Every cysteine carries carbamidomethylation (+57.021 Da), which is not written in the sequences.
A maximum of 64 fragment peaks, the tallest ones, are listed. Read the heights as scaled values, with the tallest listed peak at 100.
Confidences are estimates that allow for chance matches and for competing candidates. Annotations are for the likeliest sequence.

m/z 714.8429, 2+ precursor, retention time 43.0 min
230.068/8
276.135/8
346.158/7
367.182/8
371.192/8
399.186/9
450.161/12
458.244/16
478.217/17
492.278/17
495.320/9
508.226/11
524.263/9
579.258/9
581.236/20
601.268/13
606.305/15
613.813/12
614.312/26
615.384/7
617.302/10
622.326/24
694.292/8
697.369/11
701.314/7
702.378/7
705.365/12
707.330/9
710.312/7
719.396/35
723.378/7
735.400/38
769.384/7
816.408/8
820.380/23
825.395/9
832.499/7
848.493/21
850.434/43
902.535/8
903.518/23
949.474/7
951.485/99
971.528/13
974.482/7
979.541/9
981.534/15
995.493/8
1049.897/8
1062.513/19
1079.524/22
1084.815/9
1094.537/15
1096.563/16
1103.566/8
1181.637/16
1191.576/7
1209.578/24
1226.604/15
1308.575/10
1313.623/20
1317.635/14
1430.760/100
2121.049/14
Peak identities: 606.305: y6+, 719.396: y7+, 850.434: y8+, 951.485: y9+, 1079.524: y10+, 1226.604: y11+, 613.813: y11++, 478.217: b4+, 579.258: b5+, 710.312: b6+, 702.378: y7-NH3+, 1062.513: y10-NH3+, 1209.578: y11-NH3+, 508.226: int(FQTM)
Call: MAFQTMLDSGLSK (99%)
Chemical formula: C61H101N15O20S2
Theoretical neutral mass: 1427.6789 Da
Precursor mass error: -5.3 ppm
Explained intensity: 32%
Bonds covered: 6 of 12
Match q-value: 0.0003
Protein match: Putative pre-16S rRNA nuclease (Fjoh_2528, A5FGX1)
Another precursor seems to contribute: NGYDMLIFQAEK/2 at m/z 714.84, with 450.161: b4+, 694.292: b6+, 735.400: y6+, 848.493: y7+

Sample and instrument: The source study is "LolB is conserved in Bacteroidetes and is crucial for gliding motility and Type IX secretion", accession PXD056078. The sample material stems from Flavobacterium johnsoniae. Protease for the digest: trypsin. Mass spectrometer: timsTOF Pro.